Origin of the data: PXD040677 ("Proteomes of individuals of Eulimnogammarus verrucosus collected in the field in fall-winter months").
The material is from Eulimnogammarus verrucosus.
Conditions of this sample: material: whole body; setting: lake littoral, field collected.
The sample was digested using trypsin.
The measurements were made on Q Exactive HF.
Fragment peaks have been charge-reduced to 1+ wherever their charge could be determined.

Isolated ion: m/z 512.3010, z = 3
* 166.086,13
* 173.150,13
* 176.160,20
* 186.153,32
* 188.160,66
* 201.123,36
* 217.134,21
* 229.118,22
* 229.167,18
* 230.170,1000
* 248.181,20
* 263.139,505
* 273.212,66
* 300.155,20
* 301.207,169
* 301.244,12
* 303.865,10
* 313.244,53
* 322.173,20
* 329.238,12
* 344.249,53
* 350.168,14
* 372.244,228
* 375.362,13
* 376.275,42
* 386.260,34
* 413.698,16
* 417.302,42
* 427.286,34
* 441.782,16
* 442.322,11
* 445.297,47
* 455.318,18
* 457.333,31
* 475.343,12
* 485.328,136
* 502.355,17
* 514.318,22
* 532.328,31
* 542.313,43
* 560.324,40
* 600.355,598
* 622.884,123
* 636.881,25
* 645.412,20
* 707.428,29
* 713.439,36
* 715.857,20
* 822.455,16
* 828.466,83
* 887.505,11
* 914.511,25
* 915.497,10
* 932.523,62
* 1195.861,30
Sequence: (+229.16)-AALDIDSK(+229.16)PF (prob. 0.99)
Calculated mass: 1533.8808 Da; Mass error: +0.2 ppm; Bonds covered: 9 of 9; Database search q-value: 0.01; Peptide ends: one end was not made by the enzyme
Annotation: 166.086 is y1, 201.123 is int LD-CO, 229.118 is int LD, 230.170 is tag ion, 263.139 is y2, 273.212 is a1, 300.155 is int ALD, 301.207 is b1, 344.249 is a2, 372.244 is b2, 417.302 is int SK(+229.16)-CO, 427.286 is int SK(+229.16)-H2O, 445.297 is int SK(+229.16), 455.318 is int K(+229.16)P, 457.333 is a3, 485.328 is b3, 542.313 is int DSK(+229.16)-H2O, 560.324 is int DSK(+229.16), 600.355 is b4, 636.881 is b8²⁺, 707.428 is y4, 713.439 is b5, 822.455 is y5, 828.466 is b6, 887.505 is a7, 915.497 is b7